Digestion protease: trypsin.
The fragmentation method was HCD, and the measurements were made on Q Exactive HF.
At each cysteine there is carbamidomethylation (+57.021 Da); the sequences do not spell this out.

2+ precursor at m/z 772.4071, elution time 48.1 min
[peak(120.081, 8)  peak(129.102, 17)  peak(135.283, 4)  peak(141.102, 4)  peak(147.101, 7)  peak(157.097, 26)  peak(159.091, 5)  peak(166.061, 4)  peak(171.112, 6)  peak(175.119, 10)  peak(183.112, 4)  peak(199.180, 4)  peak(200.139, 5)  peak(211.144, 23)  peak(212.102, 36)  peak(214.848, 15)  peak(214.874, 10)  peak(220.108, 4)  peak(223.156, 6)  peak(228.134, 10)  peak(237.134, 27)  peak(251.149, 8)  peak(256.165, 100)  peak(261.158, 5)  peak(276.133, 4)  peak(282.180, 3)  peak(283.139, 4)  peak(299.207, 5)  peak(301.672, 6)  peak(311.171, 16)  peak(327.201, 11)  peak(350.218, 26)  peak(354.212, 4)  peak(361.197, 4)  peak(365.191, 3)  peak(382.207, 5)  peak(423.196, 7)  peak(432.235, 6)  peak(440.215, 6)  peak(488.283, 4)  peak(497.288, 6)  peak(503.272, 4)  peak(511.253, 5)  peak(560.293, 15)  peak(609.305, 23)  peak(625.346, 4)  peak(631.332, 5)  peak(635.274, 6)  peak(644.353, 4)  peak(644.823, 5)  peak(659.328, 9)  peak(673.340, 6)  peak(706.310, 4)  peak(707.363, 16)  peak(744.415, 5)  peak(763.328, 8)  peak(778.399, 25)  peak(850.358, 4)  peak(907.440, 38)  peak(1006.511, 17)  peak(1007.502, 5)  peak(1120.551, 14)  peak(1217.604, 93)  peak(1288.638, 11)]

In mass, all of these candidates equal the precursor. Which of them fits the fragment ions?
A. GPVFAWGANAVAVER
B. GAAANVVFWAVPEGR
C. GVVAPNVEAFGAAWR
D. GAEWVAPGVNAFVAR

Candidate C: GVVAPNVEAFGAAWR.

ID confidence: firm
Annotation: Imm-F at 120.081, a(2) at 129.102, b(2) at 157.097, Imm-W at 159.091, internal VA at 171.112, y(1) at 175.119, internal PN at 212.102, b(3) at 256.165, internal AFG at 276.133, internal APN at 283.139, a(4) at 299.207, internal PNV at 311.171, b(4) at 327.201, y(2) at 361.197, internal VAPN at 382.207, y(3) at 432.235, internal PNVE at 440.215, y(4) at 503.272, internal PNVEA at 511.253, y(5) at 560.293, y(11)++ at 609.305, y(12)++ at 644.823, y(6) at 707.363, y(7) at 778.399, y(8) at 907.440, y(9) at 1006.511, y(10) at 1120.551, y(11) at 1217.604, y(12) at 1288.638